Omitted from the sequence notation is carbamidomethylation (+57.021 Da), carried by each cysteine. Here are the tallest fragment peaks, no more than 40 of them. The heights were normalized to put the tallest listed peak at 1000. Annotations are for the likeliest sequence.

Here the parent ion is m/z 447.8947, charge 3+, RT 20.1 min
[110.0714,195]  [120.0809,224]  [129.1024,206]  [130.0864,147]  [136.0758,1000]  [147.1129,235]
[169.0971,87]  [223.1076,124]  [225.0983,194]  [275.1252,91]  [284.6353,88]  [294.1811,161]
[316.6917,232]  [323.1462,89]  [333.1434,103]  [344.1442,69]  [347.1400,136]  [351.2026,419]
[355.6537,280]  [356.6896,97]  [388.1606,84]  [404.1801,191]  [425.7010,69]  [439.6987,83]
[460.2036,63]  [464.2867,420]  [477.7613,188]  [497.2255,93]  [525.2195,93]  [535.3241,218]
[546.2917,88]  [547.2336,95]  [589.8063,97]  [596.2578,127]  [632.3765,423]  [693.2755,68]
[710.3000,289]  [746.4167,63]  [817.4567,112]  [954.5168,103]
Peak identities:
  136.08 Imm-Y
  632.38 y6
  464.29 y4
  351.20 y3
  710.30 b6
  355.65 b6++
  147.11 y1
  316.69 y6++
  120.08 Imm-F
  535.32 y5
  129.10 y1-H2O
  110.07 Imm-H
  225.10 int SH
  404.18 b7++
  477.76 y9++
  294.18 y2
  130.09 y1-NH3
  347.14 b6-NH3++
  596.26 b5
  223.11 a2
  817.46 y8
  954.52 y9
  589.81 y11++
  525.22 b4
  497.23 a4
  275.13 int HH
  323.15 int HAN
  546.29 y10++
  169.10 int PA
  388.16 b3
  439.70 b8++
  693.28 b6-NH3
  460.20 int HHAN
  746.42 y7
Proposed sequence: YSHHANPAIGFK, probability 0.99
PTMs: none; Elemental formula: C62H88N18O16; Share of listed intensity explained: 93%; Measured neutral mass: 1340.662 Da; Residues the ladder does not order: none

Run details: Dissociation method: HCD. Origin: chemical peptide synthesis.